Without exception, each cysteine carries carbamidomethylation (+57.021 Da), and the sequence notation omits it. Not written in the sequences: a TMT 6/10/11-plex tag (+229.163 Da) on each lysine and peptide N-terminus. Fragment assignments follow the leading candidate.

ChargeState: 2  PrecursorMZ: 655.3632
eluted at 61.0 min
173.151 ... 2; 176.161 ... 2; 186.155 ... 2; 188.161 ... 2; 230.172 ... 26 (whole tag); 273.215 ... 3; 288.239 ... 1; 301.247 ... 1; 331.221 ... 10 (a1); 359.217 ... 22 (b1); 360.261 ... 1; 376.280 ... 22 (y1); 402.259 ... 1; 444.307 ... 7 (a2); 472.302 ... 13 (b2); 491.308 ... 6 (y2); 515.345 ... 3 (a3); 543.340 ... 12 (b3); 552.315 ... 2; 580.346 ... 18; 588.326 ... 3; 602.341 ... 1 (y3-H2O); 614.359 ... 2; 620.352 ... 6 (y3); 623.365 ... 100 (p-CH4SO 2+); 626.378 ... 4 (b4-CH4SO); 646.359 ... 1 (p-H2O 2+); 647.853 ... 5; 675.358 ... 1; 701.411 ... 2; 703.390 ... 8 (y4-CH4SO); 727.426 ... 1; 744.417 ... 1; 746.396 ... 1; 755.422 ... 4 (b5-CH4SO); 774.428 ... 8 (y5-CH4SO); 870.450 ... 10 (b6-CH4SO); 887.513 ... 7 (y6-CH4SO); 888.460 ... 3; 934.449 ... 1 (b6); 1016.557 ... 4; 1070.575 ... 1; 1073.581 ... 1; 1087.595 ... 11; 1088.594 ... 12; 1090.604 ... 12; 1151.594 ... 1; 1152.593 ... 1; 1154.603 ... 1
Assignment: ELAM[+15.9949]EDK - firm
Modifications: oxidation on M4; Molecular formula: C50[13C]8H98N10[15N]2O19S; Monoisotopic mass: 1308.7001 Da; Error: +9.0 ppm; Bond coverage: 6 of 6; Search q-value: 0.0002; Protein: Peptide-binding protein (Dhaf_0254, B8G0Q3); Residues: 46-52; Protein's organism: Desulfitobacterium hafniense; Neutral mass: 1308.712 Da

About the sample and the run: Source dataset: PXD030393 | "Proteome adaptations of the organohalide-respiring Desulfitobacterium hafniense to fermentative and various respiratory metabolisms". The sample originates from Desulfitobacterium hafniense DCB-2. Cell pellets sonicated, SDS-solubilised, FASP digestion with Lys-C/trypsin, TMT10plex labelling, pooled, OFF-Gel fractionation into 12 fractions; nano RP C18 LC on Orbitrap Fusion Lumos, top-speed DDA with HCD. Recorded for this sample: strain: DCB-2; material: cells; extract: OFF-Gel peptide fraction; fraction: 01. Protein digestion was performed with trypsin. Mass spectrometer Orbitrap Fusion Lumos, fragmentation HCD.